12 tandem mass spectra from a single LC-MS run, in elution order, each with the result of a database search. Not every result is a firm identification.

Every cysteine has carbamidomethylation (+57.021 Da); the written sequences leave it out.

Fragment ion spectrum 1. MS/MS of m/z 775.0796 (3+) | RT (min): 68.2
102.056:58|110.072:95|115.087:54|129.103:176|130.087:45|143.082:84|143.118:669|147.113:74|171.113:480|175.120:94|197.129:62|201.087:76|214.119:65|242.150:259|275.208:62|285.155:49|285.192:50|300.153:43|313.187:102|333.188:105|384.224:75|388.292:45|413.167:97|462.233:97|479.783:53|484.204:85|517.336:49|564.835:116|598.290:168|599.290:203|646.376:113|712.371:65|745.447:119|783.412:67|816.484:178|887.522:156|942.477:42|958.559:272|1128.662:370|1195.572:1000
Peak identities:
816.484: b(8)
110.072: imm(H)
175.120: y(1)
285.192: b(3)
942.477: y(8)
Call: KGVAAYLIDGAHAIDPAWLQGR picked at isotope +1
Estimated probability: 40%

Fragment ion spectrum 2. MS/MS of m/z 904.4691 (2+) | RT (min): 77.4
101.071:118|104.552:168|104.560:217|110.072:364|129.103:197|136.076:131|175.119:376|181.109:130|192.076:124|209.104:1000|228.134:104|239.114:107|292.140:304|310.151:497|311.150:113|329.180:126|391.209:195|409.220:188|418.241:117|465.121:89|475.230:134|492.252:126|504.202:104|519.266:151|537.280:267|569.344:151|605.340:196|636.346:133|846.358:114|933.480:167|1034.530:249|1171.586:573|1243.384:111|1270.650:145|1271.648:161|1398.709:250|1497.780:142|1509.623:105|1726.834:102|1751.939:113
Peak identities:
209.104: b(2)
1171.586: y(11)
310.151: b(3)
175.119: y(1)
110.072: imm(H)
292.140: b(3)-H2O
537.280: b(5)
1398.709: y(13)
1034.530: y(10)
605.340: y(5)
391.209: b(4)-H2O
409.220: b(4)
933.480: y(9)
1271.648: y(12) isotope
519.266: b(5)-H2O
1270.650: y(12)
1497.780: y(14)
475.230: y(4)-NH3
636.346: b(6)
136.076: imm(Y)
181.109: a(2)
492.252: y(4)
329.180: internal TVQ
101.071: imm(Q)
239.114: internal HT
228.134: internal VQ
Call: AHTVQVHTGAAELGPYR picked at isotope +1
Estimated probability: 99%
PTMs: none
Calculated mass: 1805.9173 Da
Matched intensity: 78%

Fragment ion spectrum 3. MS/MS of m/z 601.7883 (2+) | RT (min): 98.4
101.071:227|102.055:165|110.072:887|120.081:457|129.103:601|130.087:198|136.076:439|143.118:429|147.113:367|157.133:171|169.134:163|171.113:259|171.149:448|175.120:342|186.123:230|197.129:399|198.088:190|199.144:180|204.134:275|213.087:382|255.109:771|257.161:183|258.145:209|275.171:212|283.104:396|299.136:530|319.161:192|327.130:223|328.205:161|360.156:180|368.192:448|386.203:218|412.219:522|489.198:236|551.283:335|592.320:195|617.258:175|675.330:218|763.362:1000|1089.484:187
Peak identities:
763.362: y(6)
129.103: y(1)-H2O
120.081: imm(F)
143.118: a(2)
147.113: y(1)
551.283: y(4)
171.113: b(2)
489.198: internal PDFE
101.071: imm(Q)
327.130: internal GD(-18.01)TA
386.203: y(3)-H2O
275.171: y(2)
258.145: y(2)-NH3
130.087: y(1)-NH3
1089.484: y(10)
257.161: y(2)-H2O
360.156: internal PDF
617.258: internal PDFEQ
102.055: imm(E)
Call: LGD(-18.01)TAPDFEQK
Estimated probability: 80%
Alternative assignments: LGDT(-18.01)APDFEQK 10%

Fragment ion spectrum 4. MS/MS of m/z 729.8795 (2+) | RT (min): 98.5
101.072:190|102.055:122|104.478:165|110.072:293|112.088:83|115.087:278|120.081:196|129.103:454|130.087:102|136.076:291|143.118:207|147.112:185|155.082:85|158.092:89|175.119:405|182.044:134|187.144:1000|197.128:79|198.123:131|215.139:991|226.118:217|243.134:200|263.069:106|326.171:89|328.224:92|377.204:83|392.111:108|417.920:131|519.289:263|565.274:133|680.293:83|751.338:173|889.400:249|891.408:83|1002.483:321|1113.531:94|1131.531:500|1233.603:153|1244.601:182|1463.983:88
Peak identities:
187.144: a(2)
215.139: b(2)
1131.531: y(10)
175.119: y(1)
1002.483: y(9)
519.289: y(4)
889.400: y(8)
243.134: internal IE
1244.601: y(11)
102.055: imm(E)
328.224: b(3)
158.092: y(1)-NH3
112.088: imm(R-NH3)
197.128: b(2)-H2O
Call: TLIELDGTD(-18.01)SKER
Estimated probability: 40%
Alternative assignments: TLIELD(-18.01)GTDSKER 40%; TLIELDGT(-18.01)DSKER 5%

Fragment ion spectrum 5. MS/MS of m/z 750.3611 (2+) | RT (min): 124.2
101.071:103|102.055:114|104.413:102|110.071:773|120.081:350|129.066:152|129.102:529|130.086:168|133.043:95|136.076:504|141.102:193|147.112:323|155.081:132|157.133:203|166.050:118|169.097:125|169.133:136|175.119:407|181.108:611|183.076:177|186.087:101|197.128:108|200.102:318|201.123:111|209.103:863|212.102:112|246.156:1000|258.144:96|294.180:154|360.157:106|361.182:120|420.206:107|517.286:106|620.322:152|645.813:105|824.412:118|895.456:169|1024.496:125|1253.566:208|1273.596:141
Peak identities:
246.156: y(2)
209.103: b(2)
110.071: imm(H)
181.108: a(2)
175.119: y(1)
120.081: imm(F)
1253.566: b(10)
141.102: internal AP-CO
1273.596: y(10)-NH3
169.097: internal AP
361.182: y(3)
360.157: internal PFD
517.286: y(4)
645.813: y(10)^2+
Call: HAPFDLWDRDAR picked at isotope +1
Estimated probability: 70%

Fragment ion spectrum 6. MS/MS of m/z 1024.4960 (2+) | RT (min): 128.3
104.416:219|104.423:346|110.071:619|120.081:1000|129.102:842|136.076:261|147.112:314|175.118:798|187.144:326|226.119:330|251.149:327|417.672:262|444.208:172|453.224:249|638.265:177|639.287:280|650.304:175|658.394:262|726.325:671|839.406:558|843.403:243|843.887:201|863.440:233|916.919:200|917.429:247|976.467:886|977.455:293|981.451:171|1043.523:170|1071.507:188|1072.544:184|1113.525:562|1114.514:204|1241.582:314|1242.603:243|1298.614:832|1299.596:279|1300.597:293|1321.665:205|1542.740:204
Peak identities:
120.081: imm(F)
976.467: y(8)
1298.614: y(12)
175.118: y(1)
726.325: y(6)
110.071: imm(H)
1113.525: y(9)
839.406: y(7)
251.149: internal HL
187.144: a(2)
1241.582: y(11)
639.287: y(5)
453.224: y(3)
843.403: y(17)^2+
863.440: b(10)
1321.665: b(14)
916.919: y(18)^2+
1071.507: b(12)
650.304: b(7)
1043.523: a(12)
Call: LTFGSSGVGGAHHLSGEMFR picked at isotope +1
Estimated probability: 99%
PTMs: none
Calculated mass: 2045.9741 Da
Matched intensity: 62%

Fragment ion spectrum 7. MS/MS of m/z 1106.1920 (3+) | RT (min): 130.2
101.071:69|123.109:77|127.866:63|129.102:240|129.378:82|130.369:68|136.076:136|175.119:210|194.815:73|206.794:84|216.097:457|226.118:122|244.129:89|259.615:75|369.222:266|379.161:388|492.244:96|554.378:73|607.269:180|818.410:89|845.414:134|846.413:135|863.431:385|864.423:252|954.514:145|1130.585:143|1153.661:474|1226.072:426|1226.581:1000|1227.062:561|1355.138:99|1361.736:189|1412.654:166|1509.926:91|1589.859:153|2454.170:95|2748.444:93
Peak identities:
1226.581: y(22)^2+ isotope
216.097: b(2)
1226.072: y(22)^2+
379.161: b(3)
863.431: b(7)
369.222: y(3)
175.119: y(1)
607.269: b(5)
954.514: y(8)
136.076: imm(Y)
846.413: b(7)-H2O isotope
845.414: b(7)-H2O
492.244: b(4)
101.071: imm(Q)
Call: TNYLDKQPQASAPVAEQGCWDATQERPPR picked at isotope +3
Estimated probability: 80%
Alternative assignments: TNYLDKQPQASAPVAEQ(+0.98)GCWDATQERPPR picked at isotope +2 5%

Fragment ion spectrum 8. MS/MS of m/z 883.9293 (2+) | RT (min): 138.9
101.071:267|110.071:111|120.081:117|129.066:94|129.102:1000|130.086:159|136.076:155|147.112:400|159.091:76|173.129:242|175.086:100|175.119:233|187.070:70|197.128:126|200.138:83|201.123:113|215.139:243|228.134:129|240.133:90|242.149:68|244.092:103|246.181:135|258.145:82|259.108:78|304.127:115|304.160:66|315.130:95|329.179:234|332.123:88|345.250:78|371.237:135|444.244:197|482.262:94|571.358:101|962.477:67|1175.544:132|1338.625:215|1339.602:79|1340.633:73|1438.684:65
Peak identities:
101.071: imm(Q)
173.129: a(2)
329.179: b(3)
175.119: y(1)
1338.625: y(12)
136.076: imm(Y)
371.237: y(3)
1175.544: y(11)
201.123: b(2)
571.358: y(5)
Call: TVQVYSSADEDSLPVR picked at isotope +1
Estimated probability: 85%
PTMs: none
Calculated mass: 1764.8530 Da
Matched intensity: 30%

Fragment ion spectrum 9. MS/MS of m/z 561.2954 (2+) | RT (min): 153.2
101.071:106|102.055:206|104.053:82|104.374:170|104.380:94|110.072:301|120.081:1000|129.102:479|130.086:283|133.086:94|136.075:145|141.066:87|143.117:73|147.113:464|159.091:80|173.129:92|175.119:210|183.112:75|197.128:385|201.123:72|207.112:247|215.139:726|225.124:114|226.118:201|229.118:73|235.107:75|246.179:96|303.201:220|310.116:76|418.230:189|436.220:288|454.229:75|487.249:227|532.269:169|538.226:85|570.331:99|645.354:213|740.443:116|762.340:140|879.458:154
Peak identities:
120.081: imm(F)
215.139: a(2)
129.102: y(1)-H2O
147.113: y(1)
130.086: y(1)-NH3
207.112: internal SF-CO
303.201: y(3)
645.354: y(6)
102.055: a(1)
418.230: y(4)
532.269: y(5)
879.458: y(8)
225.124: b(2)-H2O
246.179: y(2)
173.129: internal LS-CO
183.112: internal LS-H2O
235.107: internal SF
201.123: internal LS
Call: ELSFLNN(+0.98)GVK
Estimated probability: 98%
PTMs: deamidation on N7
Calculated mass: 1120.5764 Da
Error: -0.2 ppm
Matched intensity: 60%

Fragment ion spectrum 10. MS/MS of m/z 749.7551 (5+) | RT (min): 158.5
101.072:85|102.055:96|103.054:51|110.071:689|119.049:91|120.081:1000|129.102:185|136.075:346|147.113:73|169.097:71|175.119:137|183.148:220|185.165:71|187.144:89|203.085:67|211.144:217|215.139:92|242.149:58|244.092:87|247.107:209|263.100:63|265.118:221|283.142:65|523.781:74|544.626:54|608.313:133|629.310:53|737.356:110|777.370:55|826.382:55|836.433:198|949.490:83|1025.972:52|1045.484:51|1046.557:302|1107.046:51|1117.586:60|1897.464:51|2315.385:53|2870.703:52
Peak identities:
120.081: imm(F)
110.071: imm(H)
136.075: imm(Y)
1046.557: y(9)
265.118: a(2)
183.148: internal PI-CO
211.144: internal PI
836.433: y(7)
175.119: y(1)
608.313: y(5)
737.356: y(6)
102.055: a(1)
244.092: internal DQ
101.072: imm(Q)
523.781: y(9)^2+
169.097: internal PA
263.100: internal FD
1117.586: y(10)
242.149: internal QL
Call: EYFDQLQHSPATDGQEATRDQAHAPIVESFAQR picked at isotope +2
Estimated probability: 40%
Alternative assignments: EYFDQLQHSPATDGQEATRDQ(+0.98)AHAPIVESFAQR picked at isotope +1 15%

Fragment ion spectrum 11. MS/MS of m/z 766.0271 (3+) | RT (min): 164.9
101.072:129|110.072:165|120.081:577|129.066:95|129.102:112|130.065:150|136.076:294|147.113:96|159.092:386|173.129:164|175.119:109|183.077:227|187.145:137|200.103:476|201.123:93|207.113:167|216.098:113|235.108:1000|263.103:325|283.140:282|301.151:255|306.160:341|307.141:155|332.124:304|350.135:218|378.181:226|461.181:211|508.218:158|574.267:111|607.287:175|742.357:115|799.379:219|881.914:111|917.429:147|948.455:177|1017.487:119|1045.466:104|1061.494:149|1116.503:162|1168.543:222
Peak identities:
235.108: a(2)
120.081: imm(F)
263.103: b(2)
332.124: b(3)-H2O
283.140: y(3)-H2O
301.151: y(3)
799.379: y(8)
350.135: b(3)
461.181: y(4)
110.072: imm(H)
173.129: internal SL-CO
917.429: y(17)^2+
1017.487: y(19)^2+
742.357: y(7)
129.102: y(1)-H2O
881.914: y(16)^2+
574.267: y(5)
147.113: y(1)
201.123: internal SL
Call: DFSLASELRPDEHGPALCD(-18.01)GK
Estimated probability: 90%
PTMs: dehydration on D19
Calculated mass: 2295.0590 Da
Error: +0.2 ppm
Matched intensity: 53%

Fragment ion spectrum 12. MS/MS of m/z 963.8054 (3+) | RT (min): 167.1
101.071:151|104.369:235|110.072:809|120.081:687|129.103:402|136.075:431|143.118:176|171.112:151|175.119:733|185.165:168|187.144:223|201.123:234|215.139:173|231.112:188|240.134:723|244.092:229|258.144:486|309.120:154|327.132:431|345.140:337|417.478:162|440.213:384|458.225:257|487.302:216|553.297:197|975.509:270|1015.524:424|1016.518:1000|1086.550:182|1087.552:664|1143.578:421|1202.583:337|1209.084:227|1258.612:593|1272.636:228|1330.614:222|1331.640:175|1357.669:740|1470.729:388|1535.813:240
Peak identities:
1016.518: y(9)
110.072: imm(H)
175.119: y(1)
240.134: b(3)-H2O
120.081: imm(F)
1087.552: y(10)
258.144: b(3)
1202.583: y(11)
201.123: internal SL
1209.084: y(21)^2+
487.302: y(4)
1331.640: b(12)
101.071: imm(Q)
Call: GSLVDPDKTRFDFAHDAPMTAEQIAR picked at isotope +1
Estimated probability: 90%
PTMs: none
Calculated mass: 2887.3923 Da
Matched intensity: 45%

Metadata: The specimen is from Bordetella bronchiseptica. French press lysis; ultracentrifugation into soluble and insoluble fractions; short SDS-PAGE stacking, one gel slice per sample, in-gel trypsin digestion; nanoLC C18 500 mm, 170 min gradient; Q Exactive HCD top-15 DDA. The protein sample was treated with trypsin for digestion. Instrument = Q Exactive.